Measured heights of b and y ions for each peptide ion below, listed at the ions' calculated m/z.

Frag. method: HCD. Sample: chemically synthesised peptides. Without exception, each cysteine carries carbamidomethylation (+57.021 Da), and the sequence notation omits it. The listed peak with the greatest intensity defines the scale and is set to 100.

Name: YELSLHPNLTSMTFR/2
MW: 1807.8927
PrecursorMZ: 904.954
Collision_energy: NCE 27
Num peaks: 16
293.113 9 b2
406.197 6 b3
493.229 6 b4
602.301 21 y10++
606.313 3 b5
702.359 9 y12++
742.355 6 y6
743.372 35 b6
744.364 9 b13++
758.901 18 y13++
969.482 6 y8
1066.535 100 y9
1067.552 44 b9
1203.594 24 y10
1316.678 3 y11
1403.710 3 y12

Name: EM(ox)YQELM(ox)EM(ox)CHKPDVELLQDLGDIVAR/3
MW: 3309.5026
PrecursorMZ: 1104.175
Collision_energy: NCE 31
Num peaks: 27
175.119 30 y1
246.156 13 y2
277.085 66 b2
345.224 6 y3
440.149 18 b3
458.309 71 y4
568.207 12 b4
573.336 12 y5
630.357 51 y6
697.250 13 b5
743.441 97 y7
826.946 12 y15++
858.468 71 y8
890.994 19 y16++
959.523 6 y17++
986.527 100 y9
1039.539 7 y18++
1099.611 72 y10
1177.578 14 y20++
1212.695 40 y11
1251.095 7 y21++
1307.637 6 y22++
1341.737 28 y12
1372.159 6 y23++
1440.806 27 y13
1652.885 85 y15
1780.980 5 y16

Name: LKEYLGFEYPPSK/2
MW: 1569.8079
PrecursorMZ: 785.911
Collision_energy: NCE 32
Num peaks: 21
147.113 3 y1
234.145 3 y2
242.186 15 b2
331.198 15 y3
371.229 16 b3
428.250 100 y4
534.292 8 b4
591.314 17 y5
647.376 5 b5
704.398 2 b6
720.356 5 y6
729.369 16 y12++
851.466 2 b7
867.425 7 y7
924.446 31 y8
980.509 3 b8
1037.530 15 y9
1143.572 3 b9
1200.594 16 y10
1240.625 2 b10
1329.636 21 y11

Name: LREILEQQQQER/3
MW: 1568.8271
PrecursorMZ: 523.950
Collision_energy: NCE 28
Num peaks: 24
175.119 20 y1
256.663 3 b4++
270.192 3 b2
280.643 3 y4++
304.162 21 y2
313.205 4 b5++
344.672 7 y5++
377.727 20 b6++
399.235 10 b3
408.702 5 y6++
432.220 47 y3
441.756 15 b7++
505.785 10 b8++
512.319 80 b4
560.279 88 y4
569.814 4 b9++
625.403 100 b5
633.844 1 b10++
688.337 69 y5
754.446 80 b6
816.396 26 y6
882.504 30 b7
945.438 7 y7
1010.563 10 b8

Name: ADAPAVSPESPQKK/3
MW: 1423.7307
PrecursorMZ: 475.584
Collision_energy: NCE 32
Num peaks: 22
147.113 8 y1
187.071 92 b2
250.663 9 y4++
258.108 19 b3
275.208 10 y2
294.179 16 y5++
355.161 5 b4
403.266 3 y3
407.227 50 y7++
450.743 44 y8++
500.319 41 y4
535.796 25 y10++
584.322 74 y11++
587.351 46 y5
619.841 13 y12++
677.354 2 y13++
716.394 13 y6
813.446 100 y7
900.479 95 y8
999.547 41 y9
1070.584 23 y10
1167.637 2 y11

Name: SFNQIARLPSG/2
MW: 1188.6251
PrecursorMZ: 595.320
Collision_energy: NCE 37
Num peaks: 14
163.071 2 y2
235.108 22 b2
260.124 43 y3
349.151 7 b3
373.208 7 y4
477.209 9 b4
529.309 19 y5
590.293 2 b5
600.346 100 y6
713.430 68 y7
817.432 27 b7
841.489 29 y8
930.516 7 b8
955.532 42 y9